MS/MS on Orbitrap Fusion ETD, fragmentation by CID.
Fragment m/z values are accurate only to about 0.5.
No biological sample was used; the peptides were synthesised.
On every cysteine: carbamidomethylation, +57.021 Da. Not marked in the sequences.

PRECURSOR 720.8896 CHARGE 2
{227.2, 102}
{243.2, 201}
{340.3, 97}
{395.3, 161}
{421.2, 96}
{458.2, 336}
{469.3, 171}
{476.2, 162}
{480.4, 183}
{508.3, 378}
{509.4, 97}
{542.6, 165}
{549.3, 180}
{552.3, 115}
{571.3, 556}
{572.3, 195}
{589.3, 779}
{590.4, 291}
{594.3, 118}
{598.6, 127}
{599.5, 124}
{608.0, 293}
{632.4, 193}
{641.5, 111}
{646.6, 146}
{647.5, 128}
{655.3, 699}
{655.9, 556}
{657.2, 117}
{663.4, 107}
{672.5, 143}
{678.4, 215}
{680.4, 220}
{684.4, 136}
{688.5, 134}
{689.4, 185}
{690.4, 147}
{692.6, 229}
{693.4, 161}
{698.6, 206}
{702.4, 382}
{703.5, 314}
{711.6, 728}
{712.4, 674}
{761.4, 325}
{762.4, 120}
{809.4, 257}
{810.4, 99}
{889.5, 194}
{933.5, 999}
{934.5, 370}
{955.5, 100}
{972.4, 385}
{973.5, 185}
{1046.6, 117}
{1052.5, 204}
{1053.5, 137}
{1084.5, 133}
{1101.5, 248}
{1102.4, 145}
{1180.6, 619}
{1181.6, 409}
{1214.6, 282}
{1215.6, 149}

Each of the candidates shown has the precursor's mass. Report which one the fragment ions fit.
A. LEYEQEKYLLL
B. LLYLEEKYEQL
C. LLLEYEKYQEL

Option C. The b and y ion matches total 6 for A, 14 for B and 17 for C.

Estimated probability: 90%
Peak assignments: {"552.3": "y4", "680.4": "y5", "809.4": "y6", "972.4": "y7", "1101.5": "y8", "1214.6": "y9", "608.0": "y9++", "227.2": "b2", "340.3": "b3", "469.3": "b4", "632.4": "b5", "761.4": "b6", "889.5": "b7", "1052.5": "b8", "1180.6": "b9", "655.3": "b10++ or y10-H2O++", "711.6": "p-H2O++", "762.4": "b6 13C", "810.4": "y6 13C", "973.5": "y7 13C", "1053.5": "b8 13C", "1102.4": "y8 13C", "1181.6": "b9 13C", "1215.6": "y9 13C"}